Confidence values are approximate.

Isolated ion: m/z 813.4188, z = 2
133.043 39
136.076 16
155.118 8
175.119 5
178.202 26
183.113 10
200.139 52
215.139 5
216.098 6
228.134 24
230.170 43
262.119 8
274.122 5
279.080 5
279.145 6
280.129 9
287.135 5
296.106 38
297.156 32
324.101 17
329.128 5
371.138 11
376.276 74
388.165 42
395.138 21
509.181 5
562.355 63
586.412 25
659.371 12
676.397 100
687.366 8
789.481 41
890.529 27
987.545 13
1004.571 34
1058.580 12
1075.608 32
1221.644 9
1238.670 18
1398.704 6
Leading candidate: NLC[Carbamidomethyl]YANTINWK[TMT6plex]
Confidence in the match: confident
Mods: carbamidomethylation on C3 and a TMT 6/10/11-plex tag on K11; Elemental formula: C70[13C]4H113N18[15N]O20S; Calculated monoisotopic mass: 1624.8235 Da; Mass error: -0.2 ppm; Explained intensity: 84%
Matched peaks: y1 376.276, y2 562.355, y3 676.397, y4 789.481, y5 890.529, y6 1004.571, y7 1075.608, y8 1238.670, y9 1398.704, b2 228.134, b3 388.165, y3-NH3 659.371, y6-NH3 987.545, y7-NH3 1058.580, y8-NH3 1221.644, b3-NH3 371.138, a2 200.139, int. TI 215.139, int. NT 216.098, int. LC[Carbamidomethyl] 274.122, int. ANT 287.135, int. C[Carbamidomethyl]Y-CO 296.106, int. C[Carbamidomethyl]Y 324.101, int. C[Carbamidomethyl]YA 395.138, int. C[Carbamidomethyl]YAN 509.181, Imm-C(cam) 133.043, Imm-Y 136.076, tag ion 230.170

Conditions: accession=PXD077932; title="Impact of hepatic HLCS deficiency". Taxonomy: Mus musculus. Experimental condition: run type: fraction series; material: liver; genotype: Hlcs floxed; time: 24 h fasted; tmt mix: eGFP-injected control and iCre-injected Hlcs liver knockout; fraction: 3. The protease used was trypsin. Fragment spectra were generated by HCD and measured on Orbitrap Fusion Lumos.